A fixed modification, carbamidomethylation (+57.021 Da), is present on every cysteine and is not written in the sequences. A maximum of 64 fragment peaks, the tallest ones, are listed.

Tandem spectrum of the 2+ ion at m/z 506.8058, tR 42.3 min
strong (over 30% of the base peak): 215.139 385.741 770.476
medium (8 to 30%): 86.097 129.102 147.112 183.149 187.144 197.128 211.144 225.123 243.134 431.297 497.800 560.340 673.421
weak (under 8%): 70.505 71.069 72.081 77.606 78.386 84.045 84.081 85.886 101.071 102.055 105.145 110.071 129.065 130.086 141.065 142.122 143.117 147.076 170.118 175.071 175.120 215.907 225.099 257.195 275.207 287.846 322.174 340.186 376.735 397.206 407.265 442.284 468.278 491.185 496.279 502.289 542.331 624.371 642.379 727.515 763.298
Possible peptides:
#1 ELPIEGVKK 99%
Modifications: none | Bonds covered: 7 of 8 | Protein: FeS assembly protein SufD (BATR1942_14265, A0ABM5M137) | Protein positions: 418-426 | Protein's organism: Bacillus atrophaeus | Residues whose order the peaks leave open: G6-V7
Assignments:
ion	m/z
immonium V	72.081
immonium E-H2O	84.045
immonium K-NH3	84.081
immonium L/I	86.097
a1	102.055
y1-H2O	129.102
y1-NH3	130.086
y1	147.112
int. LP-CO	183.149
int. LP	211.144
a2	215.139
b2-H2O	225.123
b2	243.134
y2-H2O	257.195
y2	275.207
b3-H2O	322.174
b3	340.186
y7-H2O 2+	376.735
y7 2+	385.741
int. PIEG	397.206
y4	431.297
y8 2+	442.284
int. PIEGV	496.279
precursor-H2O 2+	497.800
y5-H2O	542.331
y5	560.340
int. PIEGVK	624.371
y6	673.421
y7	770.476

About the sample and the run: Sampled organism(s): Bacillus atrophaeus ATCC 9372. Recorded for this sample: strain: ATCC 9372; material: spores; extract: SDS-PAGE single band, trypsin digest. Enzymatic digestion was performed using trypsin. Mass spectrometer: Q Exactive HF.